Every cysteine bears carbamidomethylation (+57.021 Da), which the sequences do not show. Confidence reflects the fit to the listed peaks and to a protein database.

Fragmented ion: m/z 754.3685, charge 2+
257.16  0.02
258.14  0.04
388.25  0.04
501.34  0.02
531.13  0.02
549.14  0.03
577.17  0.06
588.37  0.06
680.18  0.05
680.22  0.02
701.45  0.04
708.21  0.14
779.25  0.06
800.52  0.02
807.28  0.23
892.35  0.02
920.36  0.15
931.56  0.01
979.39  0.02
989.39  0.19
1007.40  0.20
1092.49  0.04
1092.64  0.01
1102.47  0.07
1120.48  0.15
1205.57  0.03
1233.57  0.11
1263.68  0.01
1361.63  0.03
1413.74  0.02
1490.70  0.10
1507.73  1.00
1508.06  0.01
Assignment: M(ox)D(-h2o)MSNMVLSLIQK - moderate, 65% or MD(-h2o)M(ox)SNMVLSLIQK - very weak, 10% or M(ox)DMS(-h2o)NMVLSLIQK - very weak, 10%
Identified fragments for the first candidate:
1507.73,parent
807.28,b7
1007.40,b9
989.39,b9-H2O
920.36,b8
1120.48,b10
708.21,b6
1233.57,b11
1102.47,b10-H2O
577.17,b5
588.37,y5
701.45,y6
388.25,y3
1092.49,a10
258.14,y2-NH3
1205.57,a11
1361.63,b12
800.52,y7
257.16,y2-H2O
501.34,y4
680.22,a6
931.56,y8
1263.68,y11

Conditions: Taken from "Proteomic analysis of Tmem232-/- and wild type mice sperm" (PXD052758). The sample was taken from Mus musculus. Proteins were subjected to digestion with trypsin. The mass spectrometer used for acquisition was timsTOF Pro. Fragments with a clear isotope pattern were recalculated as singly charged ions.